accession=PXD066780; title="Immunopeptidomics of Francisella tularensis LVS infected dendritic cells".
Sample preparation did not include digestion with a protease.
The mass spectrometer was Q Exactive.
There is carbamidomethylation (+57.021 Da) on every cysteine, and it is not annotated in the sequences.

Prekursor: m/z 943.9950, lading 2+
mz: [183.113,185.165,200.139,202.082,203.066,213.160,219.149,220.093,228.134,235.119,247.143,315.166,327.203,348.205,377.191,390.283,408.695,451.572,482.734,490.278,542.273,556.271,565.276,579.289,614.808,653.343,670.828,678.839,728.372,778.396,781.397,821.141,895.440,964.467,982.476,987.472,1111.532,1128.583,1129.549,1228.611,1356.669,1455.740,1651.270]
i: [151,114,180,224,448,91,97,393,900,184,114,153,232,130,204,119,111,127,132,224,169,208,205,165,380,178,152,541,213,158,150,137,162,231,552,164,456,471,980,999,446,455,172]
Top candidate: AAPHIYQNSFVQVVLNS
Posterior probability: 99%
Formula: C86H131N23O25; Mass error: +3.6 ppm; Bonds covered: 11 of 16; Source protein: Platelet glycoprotein 4 (Cd36, Q08857); Location: 144-160; Species: Mus musculus; Residues the ladder does not order: A1-H4, V14-L15, N16-S17
Peak identities: b11 = 1228.611, b10 = 1129.549, internal-VQ = 228.134, b9 = 982.476, b12++ = 678.839, b10-H2O = 1111.532, b13 = 1455.740, y2-NH3 = 203.066, b12 = 1356.669, y2 = 220.093, b11++ = 614.808, internal-VQV = 327.203, b9-H2O = 964.467, b5 = 490.278, y2-H2O = 202.082, b13++ = 728.372, b10-H2O++ = 556.271, b10++ = 565.276, b4 = 377.191, internal-PH = 235.119, internal-VQ-CO = 200.139, b6 = 653.343, internal-HIYQ = 542.273, b8 = 895.440, y3-H2O = 315.166, b7 = 781.397, b9-H2O++ = 482.734, internal-PHI = 348.205, internal-VL-CO = 185.165, internal-FV = 247.143, internal-FV-CO = 219.149, internal-VL = 213.160